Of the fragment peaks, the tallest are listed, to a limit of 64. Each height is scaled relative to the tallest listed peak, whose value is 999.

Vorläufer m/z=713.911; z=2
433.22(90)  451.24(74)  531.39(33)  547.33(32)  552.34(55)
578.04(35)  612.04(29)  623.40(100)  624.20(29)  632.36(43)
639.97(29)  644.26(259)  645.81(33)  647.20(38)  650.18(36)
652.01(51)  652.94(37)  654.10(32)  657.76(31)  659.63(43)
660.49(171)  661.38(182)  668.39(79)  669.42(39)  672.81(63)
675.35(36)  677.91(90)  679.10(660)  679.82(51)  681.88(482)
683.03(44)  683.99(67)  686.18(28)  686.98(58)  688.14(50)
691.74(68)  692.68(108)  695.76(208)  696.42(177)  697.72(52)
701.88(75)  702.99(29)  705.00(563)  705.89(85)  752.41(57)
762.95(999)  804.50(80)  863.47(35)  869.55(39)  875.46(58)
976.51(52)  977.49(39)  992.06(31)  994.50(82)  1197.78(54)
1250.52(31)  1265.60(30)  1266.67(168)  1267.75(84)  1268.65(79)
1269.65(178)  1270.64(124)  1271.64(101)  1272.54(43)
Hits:
1. [+304.2071]-QNQEATK[+304.2071] - firm
Monoisotopic mass: 1425.8073 Da
Intensity explained: 19%
Cleavages seen: 6 of 6
Observed mass: 1425.807 Da
Order not shown by the fragments: none
Peak assignments: 433.22 -> b1; 451.24 -> y1; 547.33 -> b2; 552.34 -> y2; 623.40 -> y3; 624.20 -> y3 iso1; 675.35 -> b3; 705.00 -> parent-H2O²⁺; 752.41 -> y4; 804.50 -> b4; 863.47 -> y5-NH3; 875.46 -> b5; 994.50 -> y6

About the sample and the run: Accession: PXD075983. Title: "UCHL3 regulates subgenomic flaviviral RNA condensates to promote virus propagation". Species: Homo sapiens. Sample details: strain: HEK293; material: streptavidin pulldown of cell lysate; extract: biotinylated proteins (BASU proximity labelling, streptavidin enrichment); mixed conditions: ZIKV sfRNA-BoxB or control RNA motif, Zika virus or mock infection. Cleavage enzyme: trypsin. Instrument: Q Exactive HF (fragmentation by CID). Fragment masses are of low resolution, good to about 0.5 m/z.